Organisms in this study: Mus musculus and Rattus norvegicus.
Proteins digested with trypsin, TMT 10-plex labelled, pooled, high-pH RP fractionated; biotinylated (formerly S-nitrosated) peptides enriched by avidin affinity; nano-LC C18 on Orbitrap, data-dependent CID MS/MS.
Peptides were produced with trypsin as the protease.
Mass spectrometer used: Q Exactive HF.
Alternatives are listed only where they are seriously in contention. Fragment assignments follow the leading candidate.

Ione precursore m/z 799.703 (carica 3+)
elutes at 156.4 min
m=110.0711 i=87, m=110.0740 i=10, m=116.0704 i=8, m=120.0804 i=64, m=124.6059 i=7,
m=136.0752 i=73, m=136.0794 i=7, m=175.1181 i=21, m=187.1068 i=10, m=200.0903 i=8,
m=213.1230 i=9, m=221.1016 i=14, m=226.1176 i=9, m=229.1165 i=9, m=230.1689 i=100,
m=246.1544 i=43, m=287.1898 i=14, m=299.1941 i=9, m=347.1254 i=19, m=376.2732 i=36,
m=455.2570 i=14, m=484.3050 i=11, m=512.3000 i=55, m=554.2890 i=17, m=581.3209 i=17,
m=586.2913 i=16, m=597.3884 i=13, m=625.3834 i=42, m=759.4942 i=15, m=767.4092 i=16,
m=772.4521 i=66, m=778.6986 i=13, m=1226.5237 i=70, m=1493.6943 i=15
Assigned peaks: 175.1181 y1 | 246.1544 y2 | 1226.5237 y11 | 287.1898 b1 | 512.3000 b3 | 625.3834 b4 | 772.4521 b5 | 455.2570 b6^2 | 586.2913 b8^2 | 484.3050 a3 | 597.3884 a4 | 226.1176 internal-PQ | 110.0711 Imm-H | 120.0804 Imm-F | 230.1689 intact tag
Peptide: [TMT6plex]-GPQLFHM[Oxidation]DPSGTFVQC[Methylthio]DAR
Confidence in the match: 90%
Modifications: a TMT 6/10/11-plex tag on the N-terminus, oxidation on M7 and methylthio (MMTS) blocking on C16; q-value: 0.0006; Measured neutral mass: 2396.087 Da; Residues whose order the peaks leave open: P2-Q3, M7-D8, P9-D17